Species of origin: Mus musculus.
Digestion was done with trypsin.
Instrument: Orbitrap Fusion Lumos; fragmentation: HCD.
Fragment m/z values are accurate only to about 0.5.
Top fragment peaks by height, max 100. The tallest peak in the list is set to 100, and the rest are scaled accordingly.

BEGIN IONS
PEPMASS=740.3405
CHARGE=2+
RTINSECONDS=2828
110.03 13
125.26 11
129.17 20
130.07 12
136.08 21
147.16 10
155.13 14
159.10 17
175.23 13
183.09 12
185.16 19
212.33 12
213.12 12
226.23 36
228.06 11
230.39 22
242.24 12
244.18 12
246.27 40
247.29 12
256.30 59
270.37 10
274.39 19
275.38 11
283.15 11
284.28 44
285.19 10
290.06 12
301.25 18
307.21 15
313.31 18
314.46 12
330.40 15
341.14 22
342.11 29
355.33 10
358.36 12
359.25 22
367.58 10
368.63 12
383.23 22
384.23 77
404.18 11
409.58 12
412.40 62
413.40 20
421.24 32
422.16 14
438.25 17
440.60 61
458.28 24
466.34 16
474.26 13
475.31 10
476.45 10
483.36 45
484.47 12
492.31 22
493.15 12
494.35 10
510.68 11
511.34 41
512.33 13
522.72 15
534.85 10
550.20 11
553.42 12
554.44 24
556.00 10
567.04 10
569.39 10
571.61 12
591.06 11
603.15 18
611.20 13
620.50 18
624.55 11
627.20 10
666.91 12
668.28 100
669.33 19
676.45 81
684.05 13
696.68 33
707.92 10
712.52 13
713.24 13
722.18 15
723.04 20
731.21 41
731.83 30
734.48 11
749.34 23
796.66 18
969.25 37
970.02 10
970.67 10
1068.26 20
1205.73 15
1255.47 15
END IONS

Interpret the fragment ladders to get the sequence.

At charge 2+, a precursor m/z of 740.3405 gives a neutral mass of 1478.666 Da.

Series: y; read from: C-terminus; start: water plus a proton (19.018):
y1 147.16: +128.14 = K/Q
y2 307.21: +160.05 = C(+57.02)
y3 421.24: +114.03 = N
y4 492.31: +71.07 = A
y5 620.50: +128.19 = K/Q
y6 749.34: +128.84 = E
y8 969.25: +219.91 = a gap that could be G + Y
Remaining mass between the last y ion and MH+: 510.42 = an open gap

b series, reading in from the N-terminus, initial value a proton (1.007):
b? 129.17: +128.16 = a gap that could be K/Q, or A + G
b? 226.23: +97.06 = P
b? 412.40: +186.17 = W
b? 511.34: +98.94 = V

That gives [128.16 Da]PWV[219.91 Da]E(K/Q)ANC[+57.0215](K/Q); these steps do not settle the rest.

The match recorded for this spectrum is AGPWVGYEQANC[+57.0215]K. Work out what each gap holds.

The gap of 128.16 is AG, calculated 128.059.
The gap of 219.91 is GY, calculated 220.085.
Its calculated mass is 1478.661 Da, and the precursor gives 1478.666.

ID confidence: confident
Assigned peaks: 129.17 [b2], 136.08 [Imm-Y], 147.16 [y1], 159.10 [Imm-W], 226.23 [b3], 307.21 [y2], 384.23 [a4], 404.18 [y3-NH3], 412.40 [b4], 413.40 [b4 iso1], 421.24 [y3], 474.26 [y4-H2O], 483.36 [a5], 492.31 [y4], 511.34 [b5], 512.33 [b5 iso1], 534.85 [y9 2+], 620.50 [y5], 676.45 [y11 2+], 731.21 [parent-H2O 2+], 749.34 [y6], 969.25 [y8]